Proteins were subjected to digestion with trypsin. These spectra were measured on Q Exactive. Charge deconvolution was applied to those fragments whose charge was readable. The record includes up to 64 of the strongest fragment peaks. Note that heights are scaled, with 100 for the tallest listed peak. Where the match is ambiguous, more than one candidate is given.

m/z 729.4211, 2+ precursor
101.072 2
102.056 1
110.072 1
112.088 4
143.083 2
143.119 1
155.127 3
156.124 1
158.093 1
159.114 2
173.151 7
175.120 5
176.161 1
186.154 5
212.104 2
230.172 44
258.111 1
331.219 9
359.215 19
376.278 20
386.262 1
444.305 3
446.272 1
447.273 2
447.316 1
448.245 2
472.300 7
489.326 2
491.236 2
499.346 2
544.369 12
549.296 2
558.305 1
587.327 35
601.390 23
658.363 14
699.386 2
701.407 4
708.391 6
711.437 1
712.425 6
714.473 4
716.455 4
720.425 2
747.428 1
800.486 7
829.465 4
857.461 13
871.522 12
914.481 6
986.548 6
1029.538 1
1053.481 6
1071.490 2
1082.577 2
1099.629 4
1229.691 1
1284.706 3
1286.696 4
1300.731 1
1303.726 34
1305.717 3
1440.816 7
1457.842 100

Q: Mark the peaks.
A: 376.278 y1; 447.316 y2; 544.369 y3; 601.390 y4; 800.486 y6; 871.522 y7; 986.548 y8; 1099.629 y9; 359.215 b1; 472.300 b2; 587.327 b3; 658.363 b4; 857.461 b6; 914.481 b7; 1082.577 b9; 712.425 y5-17; 331.219 a1; 444.305 a2; 829.465 a6; 720.425 prec-18^2+; 1457.842 prec; 143.083 AA internal; 258.111 DAA internal; 101.072 immonium Q; 102.056 immonium E; 230.172 cleaved tag

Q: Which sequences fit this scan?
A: (tmt)-ELDAAQGPAK(tmt) [99%]

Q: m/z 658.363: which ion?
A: m/z 658.363 is labelled b4, which refers to the first 4 residues (ELDA), charge 1+.

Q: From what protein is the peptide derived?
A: Isocitrate lyase (iclA, Q0K9L3), residues 151 to 160.

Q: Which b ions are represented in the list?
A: b1, b2, b3, b4, b6, b7 and b9.

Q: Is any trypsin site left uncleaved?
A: The peptide contains none.